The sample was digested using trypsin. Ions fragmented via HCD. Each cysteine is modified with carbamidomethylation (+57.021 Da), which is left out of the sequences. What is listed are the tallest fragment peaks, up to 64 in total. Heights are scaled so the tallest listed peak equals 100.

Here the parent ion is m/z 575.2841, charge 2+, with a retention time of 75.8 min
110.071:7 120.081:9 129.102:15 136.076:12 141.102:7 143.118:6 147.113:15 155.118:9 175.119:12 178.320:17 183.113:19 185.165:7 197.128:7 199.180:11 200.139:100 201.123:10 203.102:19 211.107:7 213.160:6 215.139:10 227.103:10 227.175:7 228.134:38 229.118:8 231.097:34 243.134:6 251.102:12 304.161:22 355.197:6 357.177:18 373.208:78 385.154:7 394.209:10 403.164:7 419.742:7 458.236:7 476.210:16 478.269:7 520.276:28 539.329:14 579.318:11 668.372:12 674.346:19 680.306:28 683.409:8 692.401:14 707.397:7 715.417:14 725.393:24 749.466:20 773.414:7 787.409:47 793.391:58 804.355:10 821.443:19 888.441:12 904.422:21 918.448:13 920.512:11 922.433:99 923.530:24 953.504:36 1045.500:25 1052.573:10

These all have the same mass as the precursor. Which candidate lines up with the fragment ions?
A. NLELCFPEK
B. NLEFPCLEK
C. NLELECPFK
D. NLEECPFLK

Best fit: A
Matches among the b and y ions: 8 for A, 5 for B, 6 for C and 5 for D.

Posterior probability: 99%
What each peak is: a_2 = 200.139; y_7 = 922.433; y_3 = 373.208; y_6 = 793.391; b_2 = 228.134; y_5 = 680.306; y_4 = 520.276; y_7-H2O = 904.422; b_3 = 357.177; y_1 = 147.113; y_1-H2O = 129.102; int LE-CO = 215.139; int PE = 227.103; F immonium = 120.081; int ELC-H2O = 385.154; int ELC = 403.164; b_2-NH3 = 211.107; y_3-H2O = 355.197; int LE = 243.134